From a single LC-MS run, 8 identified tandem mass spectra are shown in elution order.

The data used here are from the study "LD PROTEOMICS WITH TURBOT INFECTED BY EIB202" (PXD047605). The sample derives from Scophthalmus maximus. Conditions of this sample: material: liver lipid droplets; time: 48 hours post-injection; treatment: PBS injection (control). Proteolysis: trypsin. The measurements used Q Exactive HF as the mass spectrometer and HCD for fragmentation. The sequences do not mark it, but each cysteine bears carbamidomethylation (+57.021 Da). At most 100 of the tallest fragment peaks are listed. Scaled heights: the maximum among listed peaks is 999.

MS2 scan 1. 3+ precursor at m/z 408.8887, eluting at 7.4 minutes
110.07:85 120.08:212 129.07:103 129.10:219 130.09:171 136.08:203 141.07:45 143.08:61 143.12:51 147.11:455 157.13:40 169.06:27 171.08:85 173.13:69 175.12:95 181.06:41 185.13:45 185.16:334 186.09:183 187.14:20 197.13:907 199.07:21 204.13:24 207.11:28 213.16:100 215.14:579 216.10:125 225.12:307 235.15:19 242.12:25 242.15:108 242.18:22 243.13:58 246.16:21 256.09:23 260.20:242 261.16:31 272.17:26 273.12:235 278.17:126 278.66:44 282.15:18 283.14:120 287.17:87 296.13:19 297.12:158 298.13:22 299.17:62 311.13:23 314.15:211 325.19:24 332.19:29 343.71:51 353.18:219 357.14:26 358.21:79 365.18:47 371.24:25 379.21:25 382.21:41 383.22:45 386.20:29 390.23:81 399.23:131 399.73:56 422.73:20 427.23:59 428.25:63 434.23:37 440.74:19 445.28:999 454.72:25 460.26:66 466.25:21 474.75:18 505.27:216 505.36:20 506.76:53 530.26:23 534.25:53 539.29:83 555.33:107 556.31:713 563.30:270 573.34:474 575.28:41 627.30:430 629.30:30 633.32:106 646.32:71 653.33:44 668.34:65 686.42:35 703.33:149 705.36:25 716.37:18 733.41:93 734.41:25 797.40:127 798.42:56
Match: IVSQGIPM[Oxidation]HAR
Certainty: 90%
Mods: oxidation on M8 | Mass error: -0.2 ppm | Bonds covered: 7 of 10
Identified fragments: immonium H (110.07); y1 (175.12); a2 (185.16); b2 (213.16); y2 (246.16); y5^2+ (314.15); y3 (383.22); b4 (428.25); y8-NH3^2+ (454.72); y4-CH4SO (466.25); y9-CH4SO^2+ (474.75); y9^2+ (506.76); y4 (530.26); y5-CH4SO (563.30); y5 (627.30); y7-CH4SO (733.41); y7 (797.40)

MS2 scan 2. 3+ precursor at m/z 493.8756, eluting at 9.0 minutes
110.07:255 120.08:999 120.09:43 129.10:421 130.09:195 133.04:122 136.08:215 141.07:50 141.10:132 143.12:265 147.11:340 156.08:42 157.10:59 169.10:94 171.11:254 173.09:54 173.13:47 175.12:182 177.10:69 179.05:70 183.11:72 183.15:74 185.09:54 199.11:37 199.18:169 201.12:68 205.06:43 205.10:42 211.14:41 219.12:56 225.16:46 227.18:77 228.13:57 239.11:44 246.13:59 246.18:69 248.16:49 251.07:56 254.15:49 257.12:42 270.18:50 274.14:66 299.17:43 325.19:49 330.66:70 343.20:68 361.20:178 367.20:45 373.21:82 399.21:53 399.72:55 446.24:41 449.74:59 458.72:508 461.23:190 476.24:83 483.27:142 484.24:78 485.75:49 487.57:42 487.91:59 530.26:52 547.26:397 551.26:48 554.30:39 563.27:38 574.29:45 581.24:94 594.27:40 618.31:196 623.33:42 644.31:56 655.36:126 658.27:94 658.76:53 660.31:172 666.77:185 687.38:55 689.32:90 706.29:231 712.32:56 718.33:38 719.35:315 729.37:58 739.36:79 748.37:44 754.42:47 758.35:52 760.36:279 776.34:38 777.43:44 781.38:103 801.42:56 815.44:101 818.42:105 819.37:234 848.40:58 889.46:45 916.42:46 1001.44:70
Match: FGNCGYHNYGYK
Certainty: 99%
Mods: only the fixed ones | Mass error: +0.8 ppm | Bonds covered: 8 of 11
Identified fragments: immonium H (110.07); immonium F (120.08); y1-H2O (129.10); y1-NH3 (130.09); immonium C(cam) (133.04); immonium Y (136.08); y1 (147.11); a2 (177.10); b2 (205.10); y4-NH3^2+ (257.12); y3 (367.20); y4 (530.26); y9^2+ (581.24); y5 (644.31); y11-NH3^2+ (658.27); y11^2+ (666.77); y8 (1001.44)
Another precursor seems to contribute: VAVTAPGM[Oxidation]AR/2 at m/z 494.76, with b2 (171.11); y1 (175.12); b3 (270.18); y5 (547.26); y6 (618.31); y7 (719.35); y8 (818.42); y9 (889.46)

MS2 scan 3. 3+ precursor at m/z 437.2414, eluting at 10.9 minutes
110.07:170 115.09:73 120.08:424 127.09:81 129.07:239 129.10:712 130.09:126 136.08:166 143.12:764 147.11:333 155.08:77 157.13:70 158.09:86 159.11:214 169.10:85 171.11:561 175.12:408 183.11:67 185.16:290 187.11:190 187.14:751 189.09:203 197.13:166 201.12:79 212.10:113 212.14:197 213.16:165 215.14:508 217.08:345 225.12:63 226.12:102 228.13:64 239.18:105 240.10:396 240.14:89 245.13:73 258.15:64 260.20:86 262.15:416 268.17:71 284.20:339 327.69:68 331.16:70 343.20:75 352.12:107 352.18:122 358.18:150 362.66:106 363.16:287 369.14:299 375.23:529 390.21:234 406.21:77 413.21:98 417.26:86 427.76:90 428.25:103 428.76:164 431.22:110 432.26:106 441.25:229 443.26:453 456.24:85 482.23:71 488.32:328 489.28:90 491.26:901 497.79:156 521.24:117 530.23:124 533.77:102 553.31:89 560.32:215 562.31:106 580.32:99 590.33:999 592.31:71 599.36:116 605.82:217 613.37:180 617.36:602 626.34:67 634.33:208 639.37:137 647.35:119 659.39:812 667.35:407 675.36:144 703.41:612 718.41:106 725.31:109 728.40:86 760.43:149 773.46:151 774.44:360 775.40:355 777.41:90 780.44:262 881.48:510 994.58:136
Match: VSEITISHPQAK
Certainty: 99%
Mods: none | Mass error: -1.1 ppm | Bonds covered: 9 of 11
Identified fragments: immonium H (110.07); y1-H2O (129.10); y1-NH3 (130.09); y1 (147.11); a2 (159.11); b2-H2O (169.10); b2 (187.11); y2-NH3 (201.12); y8^2+ (441.25); y4 (443.26); y9-NH3^2+ (489.28); y9^2+ (497.79); y10-H2O^2+ (553.31); y10^2+ (562.31); y5 (580.32); y11^2+ (605.82); y6 (667.35); y7 (780.44); y8 (881.48); y9 (994.58)

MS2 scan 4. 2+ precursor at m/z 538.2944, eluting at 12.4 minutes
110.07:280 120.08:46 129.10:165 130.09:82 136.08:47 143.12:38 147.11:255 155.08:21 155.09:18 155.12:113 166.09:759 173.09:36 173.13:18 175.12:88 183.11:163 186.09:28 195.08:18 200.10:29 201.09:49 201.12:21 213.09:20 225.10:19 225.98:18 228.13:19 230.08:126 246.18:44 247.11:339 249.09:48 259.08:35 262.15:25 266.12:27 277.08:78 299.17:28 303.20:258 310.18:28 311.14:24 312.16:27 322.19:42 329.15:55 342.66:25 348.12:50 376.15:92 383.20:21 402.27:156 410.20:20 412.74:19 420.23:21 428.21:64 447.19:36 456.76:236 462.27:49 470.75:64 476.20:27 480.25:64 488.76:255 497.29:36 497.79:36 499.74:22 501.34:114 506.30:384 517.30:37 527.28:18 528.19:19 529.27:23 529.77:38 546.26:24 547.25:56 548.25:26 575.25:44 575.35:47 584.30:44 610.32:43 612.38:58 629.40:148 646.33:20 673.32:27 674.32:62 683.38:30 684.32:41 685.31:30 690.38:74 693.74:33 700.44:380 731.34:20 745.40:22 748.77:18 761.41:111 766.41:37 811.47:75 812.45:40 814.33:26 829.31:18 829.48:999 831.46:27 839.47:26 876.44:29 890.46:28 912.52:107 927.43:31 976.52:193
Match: VM[Oxidation]EAQVVGVK
Certainty: 99%
Mods: oxidation on M2 | Mass error: -0.1 ppm | Bonds covered: 9 of 9
Identified fragments: y1-H2O (129.10); y1-NH3 (130.09); y1 (147.11); int. EA-CO (173.09); b2-CH4SO (183.11); int. AQ (200.10); int. EA (201.09); int. QV (228.13); y2 (246.18); b2 (247.11); int. M[Oxidation]E-CO (249.09); int. M[Oxidation]E-H2O (259.08); int. M[Oxidation]E (277.08); int. AQV (299.17); y3 (303.20); int. EAQ-H2O (311.14); b3-CH4SO (312.16); int. EAQ (329.15); int. M[Oxidation]EA (348.12); b3 (376.15); b4-CH4SO (383.20); y4 (402.27); int. EAQV (428.21); b4 (447.19); y9-CH4SO^2+ (456.76); y9-NH3^2+ (480.25); y9^2+ (488.76); y5 (501.34); parent-CH4SO^2+ (506.30); a5 (547.25); b5 (575.25); b6-CH4SO (610.32); y6-NH3 (612.38); y6 (629.40); b6 (674.32); y7 (700.44); b8-CH4SO (766.41); y8-H2O (811.47); y8-NH3 (812.45); y8 (829.48); y9-CH4SO (912.52); y9 (976.52)

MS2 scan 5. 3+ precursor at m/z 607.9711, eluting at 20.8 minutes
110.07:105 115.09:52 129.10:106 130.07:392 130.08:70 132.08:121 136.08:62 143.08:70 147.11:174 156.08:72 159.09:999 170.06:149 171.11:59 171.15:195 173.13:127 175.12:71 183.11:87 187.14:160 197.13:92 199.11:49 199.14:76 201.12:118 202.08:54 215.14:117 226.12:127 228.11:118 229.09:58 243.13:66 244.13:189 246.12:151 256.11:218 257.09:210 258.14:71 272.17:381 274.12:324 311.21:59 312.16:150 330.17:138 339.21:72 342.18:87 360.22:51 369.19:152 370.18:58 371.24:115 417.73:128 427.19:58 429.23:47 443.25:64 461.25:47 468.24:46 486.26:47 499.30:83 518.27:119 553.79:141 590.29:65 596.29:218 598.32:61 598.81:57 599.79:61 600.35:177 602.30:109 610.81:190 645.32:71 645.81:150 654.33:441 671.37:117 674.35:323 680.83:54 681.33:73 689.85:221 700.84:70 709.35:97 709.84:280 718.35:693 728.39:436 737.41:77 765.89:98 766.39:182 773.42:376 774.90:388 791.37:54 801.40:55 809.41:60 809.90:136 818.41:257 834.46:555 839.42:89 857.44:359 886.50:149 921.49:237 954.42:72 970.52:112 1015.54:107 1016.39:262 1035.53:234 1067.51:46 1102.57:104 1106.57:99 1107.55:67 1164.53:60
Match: WSLGASNANSPHTQVPR
Certainty: 99%
Mods: none | Mass error: -0.2 ppm | Bonds covered: 16 of 16
Identified fragments: immonium H (110.07); immonium W (159.09); int. LG (171.11); y1 (175.12); int. VP (197.13); int. SN (202.08); a2 (246.12); b2-H2O (256.11); int. SLG (258.14); y2 (272.17); b2 (274.12); b3-H2O (369.19); y3 (371.24); y7^2+ (417.73); y8^2+ (461.25); y4 (499.30); y9^2+ (518.27); y10^2+ (553.79); y5 (600.35); b6 (602.30); y11^2+ (610.81); y12-H2O^2+ (645.32); y12-NH3^2+ (645.81); y12^2+ (654.33); y13-NH3^2+ (681.33); y13^2+ (689.85); y14-H2O^2+ (709.35); y14-NH3^2+ (709.84); y14^2+ (718.35); y6 (737.41); y15-H2O^2+ (765.89); y15-NH3^2+ (766.39); y15^2+ (774.90); y16-H2O^2+ (809.41); y16-NH3^2+ (809.90); y16^2+ (818.41); y7 (834.46); y8 (921.49); y9 (1035.53); y10 (1106.57)
Another precursor seems to contribute: LSEIVGNNIEK/2 at m/z 608.33, with y1 (147.11); b2 (201.12); b3 (330.17); b4 (443.25); y6 (674.35); y7 (773.42); y8 (886.50); y9 (1015.54); y10 (1102.57)

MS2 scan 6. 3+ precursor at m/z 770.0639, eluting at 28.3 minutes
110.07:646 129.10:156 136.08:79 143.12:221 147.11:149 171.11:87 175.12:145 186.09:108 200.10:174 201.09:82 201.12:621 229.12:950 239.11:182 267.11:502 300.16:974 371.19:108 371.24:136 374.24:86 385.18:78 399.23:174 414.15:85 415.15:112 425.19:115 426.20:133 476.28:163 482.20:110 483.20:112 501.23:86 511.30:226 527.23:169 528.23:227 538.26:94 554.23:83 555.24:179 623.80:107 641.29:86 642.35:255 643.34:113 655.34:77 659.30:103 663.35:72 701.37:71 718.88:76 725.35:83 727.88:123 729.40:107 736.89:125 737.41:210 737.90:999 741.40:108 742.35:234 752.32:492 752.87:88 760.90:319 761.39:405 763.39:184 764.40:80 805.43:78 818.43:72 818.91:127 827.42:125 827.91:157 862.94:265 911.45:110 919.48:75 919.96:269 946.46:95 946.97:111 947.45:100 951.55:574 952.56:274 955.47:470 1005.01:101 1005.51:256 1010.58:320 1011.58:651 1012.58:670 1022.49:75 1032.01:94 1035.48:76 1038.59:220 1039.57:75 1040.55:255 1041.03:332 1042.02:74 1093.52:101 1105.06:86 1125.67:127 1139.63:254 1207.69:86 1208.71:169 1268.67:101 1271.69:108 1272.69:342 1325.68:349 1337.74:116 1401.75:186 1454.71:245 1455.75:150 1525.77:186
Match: VEAVANAQAEGETSPLVMHQVK
Certainty: 90%
Mods: none | Mass error: +7.3 ppm | Bonds covered: 19 of 21
Identified fragments: immonium H (110.07); y1-H2O (129.10); int. AV-CO (143.12); y1 (147.11); int. AV (171.11); int. AN (186.09); int. AQ (200.10); int. EA (201.09); a2 (201.12); b2 (229.12); b3 (300.16); y3 (374.24); int. ANAQ (385.18); b4 (399.23); y8^2+ (476.28); y4 (511.30); b7 (655.34); y12^2+ (663.35); y13-H2O^2+ (718.88); y13^2+ (727.88); y6 (741.40); y14^2+ (763.39); y15-H2O^2+ (818.43); y15-NH3^2+ (818.91); y15^2+ (827.42); y15^2+ iso1 (827.91); y16^2+ (862.94); y17-NH3^2+ (911.45); y17^2+ (919.96); y18-H2O^2+ (946.46); y18-NH3^2+ (946.97); y8 (951.55); y18^2+ (955.47); y19^2+ (1005.01); b11-H2O (1022.49); b20^2+ (1032.01); y9 (1038.59); y20^2+ (1040.55); y21^2+ (1105.06); y10 (1139.63); y11 (1268.67); y12 (1325.68); y13 (1454.71); y14 (1525.77)

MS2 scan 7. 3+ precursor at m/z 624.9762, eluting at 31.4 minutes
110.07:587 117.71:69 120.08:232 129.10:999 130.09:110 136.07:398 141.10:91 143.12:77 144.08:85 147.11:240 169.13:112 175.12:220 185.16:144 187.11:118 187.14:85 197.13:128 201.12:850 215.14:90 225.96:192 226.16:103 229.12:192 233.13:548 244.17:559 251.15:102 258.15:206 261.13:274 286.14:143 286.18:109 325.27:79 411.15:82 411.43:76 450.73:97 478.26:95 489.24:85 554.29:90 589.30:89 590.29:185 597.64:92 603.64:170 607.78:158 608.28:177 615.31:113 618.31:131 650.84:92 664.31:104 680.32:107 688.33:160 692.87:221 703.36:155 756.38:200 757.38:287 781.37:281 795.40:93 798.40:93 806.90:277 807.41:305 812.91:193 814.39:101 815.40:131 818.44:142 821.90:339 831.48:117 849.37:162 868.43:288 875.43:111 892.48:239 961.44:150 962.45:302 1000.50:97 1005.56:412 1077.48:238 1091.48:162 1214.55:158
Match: M[Oxidation]LTAILHSDGDLTEQGR
Certainty: 99%
Mods: oxidation on M1 | Mass error: +1.1 ppm | Bonds covered: 10 of 16
Identified fragments: immonium H (110.07); y1 (175.12); b2-CH4SO (197.13); a2 (233.13); b2 (261.13); int. GDL (286.14); int. LTA (286.18); y4 (489.24); y5 (590.29); parent-CH4SO^3+ (603.64); y11^2+ (607.78); y11^2+ iso1 (608.28); y12^2+ (664.31); y6 (703.36); y14^2+ (756.38); y15-NH3^2+ (798.40); y15^2+ (806.90); y8 (875.43); y10 (1077.48); y11 (1214.55)

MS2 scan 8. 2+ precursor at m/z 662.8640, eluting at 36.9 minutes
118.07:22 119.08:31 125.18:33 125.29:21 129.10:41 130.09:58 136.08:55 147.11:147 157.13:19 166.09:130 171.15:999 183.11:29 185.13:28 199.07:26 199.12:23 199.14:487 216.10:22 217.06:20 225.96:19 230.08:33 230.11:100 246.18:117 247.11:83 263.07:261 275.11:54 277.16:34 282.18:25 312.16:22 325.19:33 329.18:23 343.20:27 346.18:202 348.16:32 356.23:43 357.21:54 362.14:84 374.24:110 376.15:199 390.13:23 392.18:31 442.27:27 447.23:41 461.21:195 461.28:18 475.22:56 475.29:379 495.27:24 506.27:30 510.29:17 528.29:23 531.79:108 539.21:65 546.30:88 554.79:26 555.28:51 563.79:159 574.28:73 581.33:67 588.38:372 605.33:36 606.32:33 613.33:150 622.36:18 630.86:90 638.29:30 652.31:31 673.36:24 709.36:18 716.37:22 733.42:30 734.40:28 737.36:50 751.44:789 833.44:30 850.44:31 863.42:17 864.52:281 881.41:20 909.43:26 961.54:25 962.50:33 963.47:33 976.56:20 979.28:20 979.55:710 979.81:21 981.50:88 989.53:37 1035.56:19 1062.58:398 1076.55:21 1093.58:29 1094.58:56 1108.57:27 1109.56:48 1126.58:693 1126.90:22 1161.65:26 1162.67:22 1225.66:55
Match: VVM[Oxidation]DLYLTQVK
Certainty: 99%
Mods: oxidation on M3 | Mass error: +2.0 ppm | Bonds covered: 10 of 10
Identified fragments: y1-H2O (129.10); y1-NH3 (130.09); immonium Y (136.08); y1 (147.11); a2 (171.15); b2 (199.14); int. TQ (230.11); y2 (246.18); int. VM[Oxidation] (247.11); int. M[Oxidation]D (263.07); int. LY (277.16); b3-CH4SO (282.18); int. LTQ-H2O (325.19); int. TQV (329.18); int. LTQ (343.20); b3 (346.18); y3-H2O (356.23); y3-NH3 (357.21); int. VM[Oxidation]D (362.14); y3 (374.24); int. M[Oxidation]DL (376.15); int. DLY (392.18); int. LTQV (442.27); b4 (461.21); int. VM[Oxidation]DL (475.22); y4 (475.29); int. YLTQ (506.27); b5-CH4SO (510.29); y9-CH4SO^2+ (531.79); int. M[Oxidation]DLY (539.21); y9-H2O^2+ (554.79); y9-NH3^2+ (555.28); y9^2+ (563.79); y10-CH4SO^2+ (581.33); y5 (588.38); y10^2+ (613.33); parent-CH4SO^2+ (630.86); b6-CH4SO (673.36); y6-H2O (733.42); y6 (751.44); b7 (850.44); y7 (864.52); y8-H2O (961.54); y8 (979.55); y9-CH4SO (1062.58); y9-H2O (1108.57); y9-NH3 (1109.56); y9 (1126.58); y10-CH4SO (1161.65); y10 (1225.66)